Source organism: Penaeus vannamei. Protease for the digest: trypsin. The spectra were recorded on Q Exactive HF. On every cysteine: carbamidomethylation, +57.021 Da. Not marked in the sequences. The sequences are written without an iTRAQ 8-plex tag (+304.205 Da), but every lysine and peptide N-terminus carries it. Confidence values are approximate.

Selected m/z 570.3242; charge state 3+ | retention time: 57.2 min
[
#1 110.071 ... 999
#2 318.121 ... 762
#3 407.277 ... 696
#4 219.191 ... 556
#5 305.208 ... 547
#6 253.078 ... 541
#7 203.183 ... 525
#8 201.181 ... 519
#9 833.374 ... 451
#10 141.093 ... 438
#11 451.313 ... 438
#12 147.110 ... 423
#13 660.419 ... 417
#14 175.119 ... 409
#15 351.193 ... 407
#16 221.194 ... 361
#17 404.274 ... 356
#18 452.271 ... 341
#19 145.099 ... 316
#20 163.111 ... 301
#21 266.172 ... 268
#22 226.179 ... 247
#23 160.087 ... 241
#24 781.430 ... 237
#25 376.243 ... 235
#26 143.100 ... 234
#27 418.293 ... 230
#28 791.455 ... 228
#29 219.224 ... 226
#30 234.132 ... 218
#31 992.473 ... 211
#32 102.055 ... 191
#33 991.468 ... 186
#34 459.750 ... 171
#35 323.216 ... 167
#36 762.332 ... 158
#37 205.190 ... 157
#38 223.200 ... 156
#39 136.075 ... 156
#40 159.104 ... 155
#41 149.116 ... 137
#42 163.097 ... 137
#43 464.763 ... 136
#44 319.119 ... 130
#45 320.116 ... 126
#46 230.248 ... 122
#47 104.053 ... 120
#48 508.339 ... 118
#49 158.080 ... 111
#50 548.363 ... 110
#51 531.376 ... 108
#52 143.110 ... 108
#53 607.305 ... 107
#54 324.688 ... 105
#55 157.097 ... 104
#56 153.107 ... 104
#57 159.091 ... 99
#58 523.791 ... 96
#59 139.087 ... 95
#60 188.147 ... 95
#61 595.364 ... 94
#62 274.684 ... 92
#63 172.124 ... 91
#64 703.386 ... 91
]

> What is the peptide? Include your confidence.
LLEMHGESGK
P(correct): 99%
Could also be: nothing close

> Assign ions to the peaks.
102.06 -> immonium E, 104.05 -> immonium M, 110.07 -> immonium H, 305.21 -> cleaved tag, 418.29 -> b1, 451.31 -> y1, 459.75 -> y6^2+, 464.76 -> b5^2+, 508.34 -> y2, 531.38 -> b2, 595.36 -> y3, 660.42 -> b3, 781.43 -> y5, 791.46 -> b4

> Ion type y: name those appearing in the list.
y1, y2, y3, y5 and y6.

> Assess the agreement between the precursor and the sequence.
m/z (calc) = 570.3219; error = +4.0 ppm.

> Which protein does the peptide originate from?
Small ribosomal subunit protein eS1 (C7M84_002597, A0A3R7MJX1), residues 231 to 240.

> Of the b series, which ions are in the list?
b1, b2, b3, b4 and b5.